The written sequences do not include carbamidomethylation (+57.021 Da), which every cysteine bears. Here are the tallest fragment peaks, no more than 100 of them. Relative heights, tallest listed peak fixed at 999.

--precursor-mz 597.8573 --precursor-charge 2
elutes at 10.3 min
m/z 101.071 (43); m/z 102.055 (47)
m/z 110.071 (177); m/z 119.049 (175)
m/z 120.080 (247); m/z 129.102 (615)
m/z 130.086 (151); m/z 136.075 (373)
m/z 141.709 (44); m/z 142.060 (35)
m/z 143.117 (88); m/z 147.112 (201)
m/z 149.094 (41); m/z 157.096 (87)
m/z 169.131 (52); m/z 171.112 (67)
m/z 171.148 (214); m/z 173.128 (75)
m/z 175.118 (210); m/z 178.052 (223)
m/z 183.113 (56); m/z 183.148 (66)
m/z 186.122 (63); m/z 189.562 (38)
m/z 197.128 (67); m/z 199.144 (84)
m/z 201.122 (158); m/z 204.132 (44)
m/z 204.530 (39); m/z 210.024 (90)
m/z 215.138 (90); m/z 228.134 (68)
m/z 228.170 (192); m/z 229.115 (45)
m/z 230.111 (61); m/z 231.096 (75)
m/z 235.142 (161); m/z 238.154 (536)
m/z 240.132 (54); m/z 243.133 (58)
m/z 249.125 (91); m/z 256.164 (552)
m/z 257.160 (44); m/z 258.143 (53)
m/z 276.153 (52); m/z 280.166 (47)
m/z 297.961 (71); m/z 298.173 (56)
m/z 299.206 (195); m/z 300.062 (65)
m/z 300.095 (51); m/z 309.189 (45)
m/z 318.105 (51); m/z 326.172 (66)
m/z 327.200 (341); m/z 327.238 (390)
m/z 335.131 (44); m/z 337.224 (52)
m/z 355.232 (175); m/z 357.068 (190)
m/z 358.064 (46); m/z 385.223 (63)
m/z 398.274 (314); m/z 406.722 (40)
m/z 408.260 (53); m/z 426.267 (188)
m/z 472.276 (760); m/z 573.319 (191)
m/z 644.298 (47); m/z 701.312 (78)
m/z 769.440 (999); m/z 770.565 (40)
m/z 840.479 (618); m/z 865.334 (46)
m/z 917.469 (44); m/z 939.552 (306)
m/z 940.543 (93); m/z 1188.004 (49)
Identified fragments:
| m/z | ion |
|---|---|
| 147.112 | y1 |
| 276.153 | y2 |
| 472.276 | y4 |
| 573.319 | y5 |
| 769.440 | y7 |
| 385.223 | y7 2+ |
| 840.479 | y8 |
| 939.552 | y9 |
| 157.096 | b1 |
| 256.164 | b2 |
| 355.232 | b3 |
| 426.267 | b4 |
| 130.086 | y1-NH3 |
| 258.143 | y2-H2O |
| 238.154 | b2-H2O |
| 337.224 | b3-H2O |
| 408.260 | b4-H2O |
| 129.102 | a1 |
| 228.170 | a2 |
| 327.238 | a3 |
| 398.274 | a4 |
| 143.117 | int. VA-CO |
| 169.131 | int. PV-CO |
| 171.112 | int. VA |
| 171.148 | int. VV-CO |
| 173.128 | int. VT-CO |
| 183.113 | int. VT-H2O |
| 197.128 | int. PV |
| 199.144 | int. VV |
| 201.122 | int. VT |
| 229.115 | int. VE |
| 280.166 | int. PVT-H2O |
| 298.173 | int. PVT |
| 326.172 | int. PVE |
| 102.055 | E immonium |
Call: (+27.99)-KVVAPVTPVEK [possible, 55%] / K(+27.99)VVAPVTPVEK [unlikely, 30%]
Too few site-determining ions to place the modification firmly.
Protein: Large ribosomal subunit protein eL6 (rpl6, Q54D63)
Protein positions: 39-49

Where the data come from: Species listed for the study: Dictyostelium discoideum and Salmonella enterica subsp. enterica serovar Typhimurium str. 14028S. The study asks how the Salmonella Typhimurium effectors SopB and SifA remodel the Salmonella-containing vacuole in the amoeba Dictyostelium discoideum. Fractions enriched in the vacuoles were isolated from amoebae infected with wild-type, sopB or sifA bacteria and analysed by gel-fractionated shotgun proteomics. Sample conditions: fraction: gel slice 2. Protease: trypsin. The fragmentation method was HCD, and the measurements were made on Q Exactive.